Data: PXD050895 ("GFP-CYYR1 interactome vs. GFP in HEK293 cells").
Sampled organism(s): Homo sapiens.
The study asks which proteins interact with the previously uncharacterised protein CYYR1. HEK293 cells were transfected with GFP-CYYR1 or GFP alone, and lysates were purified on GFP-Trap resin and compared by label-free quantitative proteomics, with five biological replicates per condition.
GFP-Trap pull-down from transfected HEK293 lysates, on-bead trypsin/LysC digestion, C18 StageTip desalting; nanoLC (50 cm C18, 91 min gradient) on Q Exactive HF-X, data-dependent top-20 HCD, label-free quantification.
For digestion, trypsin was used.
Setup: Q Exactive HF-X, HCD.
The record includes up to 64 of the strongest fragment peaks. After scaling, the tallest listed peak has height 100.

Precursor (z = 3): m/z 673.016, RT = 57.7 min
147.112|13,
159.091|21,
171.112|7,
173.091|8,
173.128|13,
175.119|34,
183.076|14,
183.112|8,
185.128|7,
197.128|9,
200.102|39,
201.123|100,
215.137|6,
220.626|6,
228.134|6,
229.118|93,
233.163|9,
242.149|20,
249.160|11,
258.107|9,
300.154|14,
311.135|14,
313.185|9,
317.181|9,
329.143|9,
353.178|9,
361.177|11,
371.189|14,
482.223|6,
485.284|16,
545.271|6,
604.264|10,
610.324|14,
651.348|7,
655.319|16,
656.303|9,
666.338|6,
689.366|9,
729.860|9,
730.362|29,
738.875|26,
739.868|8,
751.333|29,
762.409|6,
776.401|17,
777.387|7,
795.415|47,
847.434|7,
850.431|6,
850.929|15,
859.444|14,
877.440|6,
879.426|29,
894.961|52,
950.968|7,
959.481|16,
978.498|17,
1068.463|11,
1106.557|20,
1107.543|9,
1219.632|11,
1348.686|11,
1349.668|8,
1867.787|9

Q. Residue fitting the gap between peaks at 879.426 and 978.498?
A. The gap equals 99.072 and corresponds to valine (V), which has a residue mass of 99.068.

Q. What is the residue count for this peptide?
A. Residues: 17.

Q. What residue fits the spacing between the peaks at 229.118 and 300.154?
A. Gap: 71.036 | Match: alanine (A) | Residue mass: 71.037

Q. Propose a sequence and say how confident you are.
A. VEAQLQELQVKFNEGER - confident

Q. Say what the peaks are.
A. 175.119: y_1; 200.102: int. AQ; 201.123: a_2; 228.134: int. QV; 229.118: b_2; 242.149: int. QL; 258.107: int. QE; 300.154: b_3; 311.135: int. EAQ-H2O; 313.185: int. AQL; 329.143: int. EAQ; 353.178: int. LQE-H2O; 361.177: y_3; 371.189: int. LQE; 545.271: y_9-NH3++; 604.264: y_5; 610.324: y_10++; 651.348: b_6-H2O; 666.338: y_11-NH3++; 729.860: y_12-H2O++; 730.362: y_12-NH3++; 738.875: y_12++; 751.333: y_6; 795.415: y_13++; 850.431: y_14-H2O++; 850.929: y_14-NH3++; 859.444: y_14++; 879.426: y_7; 894.961: y_15++; 950.968: y_16-NH3++; 959.481: y_16++; 978.498: y_8; 1106.557: y_9; 1219.632: y_10; 1348.686: y_11

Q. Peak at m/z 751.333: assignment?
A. The peak at m/z 751.333 belongs to y_6, i.e. the last 6 residues (FNEGER), charge 1+.

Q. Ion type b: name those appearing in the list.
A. b2 and b3.

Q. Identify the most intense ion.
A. That peak, m/z 201.123, is a_2: the first 2 residues (VE), charge 1+, minus CO.

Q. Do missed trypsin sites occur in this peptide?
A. The sequence shows 1: after K11.